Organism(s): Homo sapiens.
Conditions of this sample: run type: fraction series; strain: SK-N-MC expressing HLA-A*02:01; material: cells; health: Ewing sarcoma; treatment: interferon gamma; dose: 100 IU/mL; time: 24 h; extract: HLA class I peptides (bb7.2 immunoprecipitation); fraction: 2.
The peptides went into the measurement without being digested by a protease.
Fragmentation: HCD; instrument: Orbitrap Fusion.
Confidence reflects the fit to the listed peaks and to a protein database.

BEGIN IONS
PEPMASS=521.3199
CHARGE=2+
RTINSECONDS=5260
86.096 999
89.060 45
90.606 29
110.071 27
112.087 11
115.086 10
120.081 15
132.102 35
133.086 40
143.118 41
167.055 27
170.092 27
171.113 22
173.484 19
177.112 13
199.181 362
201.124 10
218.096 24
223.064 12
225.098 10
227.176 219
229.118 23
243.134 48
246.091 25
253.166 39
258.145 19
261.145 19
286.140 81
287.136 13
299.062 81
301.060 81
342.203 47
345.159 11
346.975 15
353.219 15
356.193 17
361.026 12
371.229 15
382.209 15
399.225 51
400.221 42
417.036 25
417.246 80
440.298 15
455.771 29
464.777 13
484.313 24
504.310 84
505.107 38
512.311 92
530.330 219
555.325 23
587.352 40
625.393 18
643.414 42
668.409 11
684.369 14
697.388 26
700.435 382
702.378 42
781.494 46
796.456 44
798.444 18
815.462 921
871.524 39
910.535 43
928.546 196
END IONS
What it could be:
* ILDGIIREL - 99%
Modified residues: none
Formula: C47H84N12O14
Theoretical neutral mass: 1040.6230 Da
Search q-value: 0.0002
Neutral mass: 1040.625 Da
Interpreted peaks: 132.102 y1 +L, 261.145 y2 +E, 417.246 y3 +R, 530.330 y4 +I, 643.414 y5 +I, 700.435 y6 +G, 815.462 y7 +D, 928.546 y8 +L, 464.777 y8 2+, 227.176 b2 +IL, 342.203 b3 +D, 399.225 b4 +G, 512.311 b5 +I, 625.393 b6 +I, 781.494 b7 +R, 910.535 b8 +E, 455.771 b8 2+, 243.134 y2-H2O, 400.221 y3-NH3, 199.181 a2, 371.229 a4, 484.313 a5, 143.118 internal-GI-CO, 171.113 internal-GI, 201.124 internal-LD-CO, 229.118 internal-LD, 286.140 internal-LDG, 440.298 internal-GIIR, 86.096 imm. L/I, 112.087 imm. R-NH3